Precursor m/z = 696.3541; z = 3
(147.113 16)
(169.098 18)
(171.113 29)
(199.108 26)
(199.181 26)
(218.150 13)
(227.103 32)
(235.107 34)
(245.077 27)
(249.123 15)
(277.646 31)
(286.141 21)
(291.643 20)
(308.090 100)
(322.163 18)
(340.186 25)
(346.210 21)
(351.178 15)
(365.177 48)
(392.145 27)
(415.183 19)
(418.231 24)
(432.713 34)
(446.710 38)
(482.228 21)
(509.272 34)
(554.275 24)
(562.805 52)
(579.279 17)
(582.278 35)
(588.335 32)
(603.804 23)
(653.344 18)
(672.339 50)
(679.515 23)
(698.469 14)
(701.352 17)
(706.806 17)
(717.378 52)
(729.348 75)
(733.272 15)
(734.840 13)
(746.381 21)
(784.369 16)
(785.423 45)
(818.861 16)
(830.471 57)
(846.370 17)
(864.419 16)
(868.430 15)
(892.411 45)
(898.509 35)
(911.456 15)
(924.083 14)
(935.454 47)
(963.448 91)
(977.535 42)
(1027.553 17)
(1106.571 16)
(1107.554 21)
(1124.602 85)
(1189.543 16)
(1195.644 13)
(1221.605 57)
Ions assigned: {"147.11": "y1 +K", "346.21": "y3 +AQ", "509.27": "y4 +Y", "672.34": "y5 +Y", "785.42": "y6 +L", "898.51": "y7 +L", "1027.55": "y8 +E", "1124.60": "y9 +P", "562.81": "y9²⁺", "1195.64": "y10 +A", "322.16": "b2 +[Formyl]-RH", "582.28": "b4 +PY", "291.64": "b4²⁺", "729.35": "b5 +F", "365.18": "b5²⁺", "892.41": "b6 +Y", "446.71": "b6²⁺", "963.45": "b7 +A", "482.23": "b7²⁺", "1189.54": "b9 +PE", "701.35": "a5", "864.42": "a6", "935.45": "a7", "169.10": "internal AP", "199.11": "internal PE-CO", "227.10": "internal PE", "235.11": "internal YA", "340.19": "internal PEL"}
First choice: [Formyl]-RHPYFYAPELLYYAQK
Probability correct: 80%
Competing matches: [Formyl]-RHPYFYAPELLYYQAK - 5%; another sequence or form - 15%

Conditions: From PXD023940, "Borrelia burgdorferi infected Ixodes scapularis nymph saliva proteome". Saliva collected into 2% pilocarpine-PBS; about 2 µg protein digested in-solution with trypsin in 2 M urea, reduced with TCEP, alkylated with iodoacetamide; nanoflow LC-MS/MS on a Q Exactive; spectral counting (NSAF). Proteins were cut into peptides with trypsin. Mass spectrometer: Q Exactive.